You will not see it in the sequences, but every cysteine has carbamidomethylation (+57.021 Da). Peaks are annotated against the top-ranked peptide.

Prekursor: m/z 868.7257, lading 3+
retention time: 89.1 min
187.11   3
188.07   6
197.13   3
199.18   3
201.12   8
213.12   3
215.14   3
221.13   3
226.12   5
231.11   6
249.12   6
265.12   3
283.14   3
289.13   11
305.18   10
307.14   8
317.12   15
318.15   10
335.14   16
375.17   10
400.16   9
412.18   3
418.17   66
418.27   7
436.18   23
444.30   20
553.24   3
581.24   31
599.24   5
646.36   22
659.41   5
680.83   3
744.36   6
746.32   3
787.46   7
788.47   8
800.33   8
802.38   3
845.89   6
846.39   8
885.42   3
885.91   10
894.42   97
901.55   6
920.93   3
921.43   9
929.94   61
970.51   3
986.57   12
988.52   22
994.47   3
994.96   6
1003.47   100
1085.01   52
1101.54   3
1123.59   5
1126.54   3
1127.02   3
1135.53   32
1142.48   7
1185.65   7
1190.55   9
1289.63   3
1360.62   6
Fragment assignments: 444.30 (y3); 646.36 (y5); 988.52 (y8); 1289.63 (y10); 680.83 (y11(2+)); 802.38 (y13(2+)); 845.89 (y14(2+)); 894.42 (y15(2+)); 929.94 (y16(2+)); 1003.47 (y17(2+)); 1085.01 (y18(2+)); 1135.53 (y19(2+)); 188.07 (b2); 335.14 (b3); 436.18 (b4); 599.24 (b5); 746.32 (b6); 744.36 (y6-17); 970.51 (y8-18); 885.42 (y15-18(2+)); 885.91 (y15-17(2+)); 920.93 (y16-18(2+)); 921.43 (y16-17(2+)); 994.47 (y17-18(2+)); 994.96 (y17-17(2+)); 1127.02 (y19-17(2+)); 317.12 (b3-18); 418.17 (b4-18); 581.24 (b5-18); 307.14 (a3); 221.13 (int(FT-28)); 231.11 (int(FT-18)); 249.12 (int(FT)); 265.12 (int(TY)); 412.18 (int(FTY)); 846.39 (y14(2+) M+1)
Likeliest peptide: [Carbamyl]-GSFTYFAPSNEAWDNLDSDIRR [very strong, 99%]
Theoretical neutral mass: 2603.1677 Da; Precursor mass error: -4.8 ppm; Cleavages seen: 13 of 21; Organism: Homo sapiens

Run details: Sample origin: Homo sapiens. Protein cleavage by trypsin. Fragmentation used: HCD.